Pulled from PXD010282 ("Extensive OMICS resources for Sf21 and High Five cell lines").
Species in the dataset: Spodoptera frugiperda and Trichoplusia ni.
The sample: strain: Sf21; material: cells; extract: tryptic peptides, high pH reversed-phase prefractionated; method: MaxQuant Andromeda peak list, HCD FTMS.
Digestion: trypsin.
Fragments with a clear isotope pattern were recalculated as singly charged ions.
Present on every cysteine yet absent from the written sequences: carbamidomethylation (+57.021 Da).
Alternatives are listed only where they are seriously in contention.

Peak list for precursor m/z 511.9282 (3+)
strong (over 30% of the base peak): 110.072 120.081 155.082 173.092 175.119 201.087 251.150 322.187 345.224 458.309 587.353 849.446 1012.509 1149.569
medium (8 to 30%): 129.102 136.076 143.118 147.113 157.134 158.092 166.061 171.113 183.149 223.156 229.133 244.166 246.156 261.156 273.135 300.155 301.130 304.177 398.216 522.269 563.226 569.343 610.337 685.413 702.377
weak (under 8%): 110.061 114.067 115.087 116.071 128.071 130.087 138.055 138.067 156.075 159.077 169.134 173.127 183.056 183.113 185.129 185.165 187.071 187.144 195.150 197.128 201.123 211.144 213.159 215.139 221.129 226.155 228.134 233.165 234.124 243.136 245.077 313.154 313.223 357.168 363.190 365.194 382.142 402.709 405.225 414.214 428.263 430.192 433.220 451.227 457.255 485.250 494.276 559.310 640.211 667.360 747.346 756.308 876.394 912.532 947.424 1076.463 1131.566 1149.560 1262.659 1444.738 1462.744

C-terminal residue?
R (arginine).

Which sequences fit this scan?
AEALHYFDELVAR (99%)

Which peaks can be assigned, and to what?
immonium H: 110.072
immonium F: 120.081
immonium Y: 136.076
internal VA-28: 143.118
internal AL-28: 157.134
y1-17: 158.092
internal VA: 171.113
a2: 173.092
y1: 175.119
internal AL: 185.129
internal LV-28: 185.165
b2: 201.087
internal LV: 213.159
internal EL-28: 215.139
internal LH-28: 223.156
y2-17: 229.133
internal EL: 243.136
internal DE: 245.077
y2: 246.156
internal LH: 251.150
internal HY-28: 273.135
internal HY: 301.130
internal ALH: 322.187
y3: 345.224
internal LHY: 414.214
internal EALH: 451.227
y4: 458.309
internal ALHY: 485.250
a5: 494.276
b5: 522.269
internal HYFD: 563.226
y5-18: 569.343
y5: 587.353
y6: 702.377
y7: 849.446
b8: 947.424
y8: 1012.509
b9: 1076.463
y9-18: 1131.566
y9: 1149.569
y10: 1262.659
y12-18: 1444.738
y12: 1462.744

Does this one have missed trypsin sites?
Count: 0.

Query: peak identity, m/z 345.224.
The peak at m/z 345.224 is assigned to y3, which represents the last 3 residues (VAR), charge 1+.

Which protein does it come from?
Protein MAK10 homolog (SFRICE_008811, A0A2H1WHT0, Spodoptera frugiperda), residues 550 to 562; it is shared, with other genes numbering 1.